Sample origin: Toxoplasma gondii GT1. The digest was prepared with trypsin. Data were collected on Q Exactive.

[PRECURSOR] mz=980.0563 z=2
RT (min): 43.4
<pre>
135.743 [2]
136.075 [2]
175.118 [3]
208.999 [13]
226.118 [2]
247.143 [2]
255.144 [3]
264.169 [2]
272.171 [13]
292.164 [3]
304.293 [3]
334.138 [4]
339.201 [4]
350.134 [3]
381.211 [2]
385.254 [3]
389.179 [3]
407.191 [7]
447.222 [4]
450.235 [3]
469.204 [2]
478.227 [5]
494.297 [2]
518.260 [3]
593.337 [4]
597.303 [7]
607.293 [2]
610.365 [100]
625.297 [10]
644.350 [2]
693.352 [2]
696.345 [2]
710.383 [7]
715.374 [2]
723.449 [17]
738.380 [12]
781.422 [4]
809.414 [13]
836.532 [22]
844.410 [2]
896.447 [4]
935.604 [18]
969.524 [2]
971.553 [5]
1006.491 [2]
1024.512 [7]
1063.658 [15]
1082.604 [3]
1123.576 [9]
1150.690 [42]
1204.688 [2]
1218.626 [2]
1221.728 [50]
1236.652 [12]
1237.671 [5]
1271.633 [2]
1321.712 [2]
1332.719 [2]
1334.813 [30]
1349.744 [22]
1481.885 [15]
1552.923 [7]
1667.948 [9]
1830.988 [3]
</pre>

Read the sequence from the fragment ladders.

Precursor m/z = 980.0563, charge = 2+, neutral mass = 1958.098 Da.

y series, C-terminal end first, starting from the mass of water plus a proton (19.018):
y1 175.118: +156.100 = R
y2 272.171: +97.053 = P
y3 385.254: +113.083 = L/I
y5 610.365: +225.111 = a gap that may be P + Q (this step gives no order)
y6 723.449: +113.084 = L/I
y7 836.532: +113.083 = L/I
y8 935.604: +99.072 = V
y9 1063.658: +128.054 = Q
y10 1150.690: +87.032 = S
y11 1221.728: +71.038 = A
y12 1334.813: +113.085 = L/I
y13 1481.885: +147.072 = F
y14 1552.923: +71.038 = A
y15 1667.948: +115.025 = D
How far from the last y ion to MH+? 291.16 = a gap that may be K + Y (this step gives no order)

We read the b series from the N-terminus, starting from a proton (1.007):
b2 292.164: +291.157 = a gap that may be K + Y (this step gives no order)
b3 407.191: +115.027 = D
b4 478.227: +71.036 = A
b5 625.297: +147.070 = F
b6 738.380: +113.083 = L/I
b7 809.414: +71.034 = A
b8 896.447: +87.033 = S
b9 1024.512: +128.065 = Q
b10 1123.576: +99.064 = V
b11 1236.652: +113.076 = L/I
b12 1349.744: +113.092 = L/I

Partial sequence: (291.157 Da)DAFLASQVLL(225.111 Da)LPR. Any L could be I.

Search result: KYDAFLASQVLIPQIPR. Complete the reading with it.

KY accounts for the 291.157 gap (calc. 291.158).
PQ accounts for the 225.111 gap (calc. 225.111).
Total: 1958.099 Da calculated, 1958.098 Da from the precursor.

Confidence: 0.99
Annotation: 136.075 is immonium Y; 175.118 is y1; 226.118 is int PQ; 255.144 is y2-NH3; 264.169 is a2; 272.171 is y2; 292.164 is b2; 334.138 is int DAF; 339.201 is int IPQ; 350.134 is int YDA; 385.254 is y3; 389.179 is b3-H2O; 407.191 is b3; 447.222 is int DAFL; 450.235 is a4; 478.227 is b4; 593.337 is y5-NH3; 597.303 is a5; 610.365 is y5; 625.297 is b5; 710.383 is a6; 723.449 is y6; 738.380 is b6; 781.422 is a7; 809.414 is b7; 836.532 is y7; 896.447 is b8; 935.604 is y8; 1006.491 is b9-H2O; 1024.512 is b9; 1063.658 is y9; 1123.576 is b10; 1150.690 is y10; 1221.728 is y11; 1236.652 is b11; 1332.719 is b12-NH3; 1334.813 is y12; 1349.744 is b12; 1481.885 is y13; 1552.923 is y14; 1667.948 is y15